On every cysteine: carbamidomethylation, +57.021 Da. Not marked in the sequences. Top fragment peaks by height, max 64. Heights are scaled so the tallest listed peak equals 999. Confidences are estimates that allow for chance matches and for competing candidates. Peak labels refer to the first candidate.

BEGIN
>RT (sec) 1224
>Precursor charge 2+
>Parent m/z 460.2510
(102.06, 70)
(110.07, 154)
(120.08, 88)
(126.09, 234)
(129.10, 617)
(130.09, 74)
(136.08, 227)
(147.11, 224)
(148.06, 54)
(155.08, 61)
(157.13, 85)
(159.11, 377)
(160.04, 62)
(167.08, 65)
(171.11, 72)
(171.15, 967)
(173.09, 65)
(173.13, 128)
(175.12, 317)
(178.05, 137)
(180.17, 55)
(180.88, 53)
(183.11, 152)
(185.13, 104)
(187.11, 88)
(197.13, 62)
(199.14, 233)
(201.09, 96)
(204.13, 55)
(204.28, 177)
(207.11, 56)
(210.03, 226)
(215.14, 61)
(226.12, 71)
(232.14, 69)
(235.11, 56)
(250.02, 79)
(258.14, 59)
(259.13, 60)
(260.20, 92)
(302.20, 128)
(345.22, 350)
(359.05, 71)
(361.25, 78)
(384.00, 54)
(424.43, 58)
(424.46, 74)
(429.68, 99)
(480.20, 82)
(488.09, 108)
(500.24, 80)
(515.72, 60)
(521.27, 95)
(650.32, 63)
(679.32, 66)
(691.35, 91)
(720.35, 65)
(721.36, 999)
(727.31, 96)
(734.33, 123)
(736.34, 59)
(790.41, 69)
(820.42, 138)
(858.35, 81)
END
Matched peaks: 147.11 y1 +K, 260.20 y2 +L, 361.25 y3 +T, 521.27 y4 +C, 650.32 y5 +E, 721.36 y6 +A, 820.42 y7 +V, 199.14 b2 +VV, 129.10 y1-H2O, 130.09 y1-NH3, 171.15 a2, 102.06 E immonium
Leading candidate: VVAECTLK
Probability correct: 0.99
Chemical formula: C39H70N10O13S; Theoretical neutral mass: 918.4845 Da; Error: +3.3 ppm; Intensity explained: 40%; Bond coverage: 7 of 7; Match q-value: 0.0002

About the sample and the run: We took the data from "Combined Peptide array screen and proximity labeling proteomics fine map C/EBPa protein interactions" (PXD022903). Sampled organism(s): Homo sapiens. Proteins were digested with trypsin. The spectra were recorded with HCD fragmentation.